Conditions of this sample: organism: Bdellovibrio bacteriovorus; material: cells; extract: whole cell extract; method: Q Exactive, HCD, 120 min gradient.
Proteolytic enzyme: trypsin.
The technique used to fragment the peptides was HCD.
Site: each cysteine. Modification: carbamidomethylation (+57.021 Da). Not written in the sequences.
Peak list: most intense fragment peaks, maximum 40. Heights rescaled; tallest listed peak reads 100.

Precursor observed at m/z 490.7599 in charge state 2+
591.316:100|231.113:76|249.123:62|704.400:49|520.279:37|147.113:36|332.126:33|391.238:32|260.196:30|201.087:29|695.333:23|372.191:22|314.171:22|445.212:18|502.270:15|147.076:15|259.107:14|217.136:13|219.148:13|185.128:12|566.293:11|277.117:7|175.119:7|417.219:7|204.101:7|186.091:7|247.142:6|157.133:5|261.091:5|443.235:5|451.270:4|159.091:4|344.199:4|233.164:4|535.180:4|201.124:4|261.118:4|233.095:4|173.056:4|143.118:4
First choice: EFLAEMIK - near certain, 99%
Modified residues: none | Calculated mass: 979.5049 Da | Mass error: +0.4 ppm | Intensity explained: 70% | Organism: Bdellovibrio bacteriovorus | Precursor neutral mass: 979.505 Da
Peak identities:
147.113  y1
260.196  y2
391.238  y3
520.279  y4
591.316  y5
704.400  y6
277.117  b2
502.270  y4-H2O
259.107  b2-H2O
372.191  b3-H2O
249.123  a2
157.133  int(LA-CO)
185.128  int(LA)
201.087  int(AE)
233.095  int(EM-CO)
261.091  int(EM)
314.171  int(LAE)
332.126  int(AEM)
445.212  int(LAEM)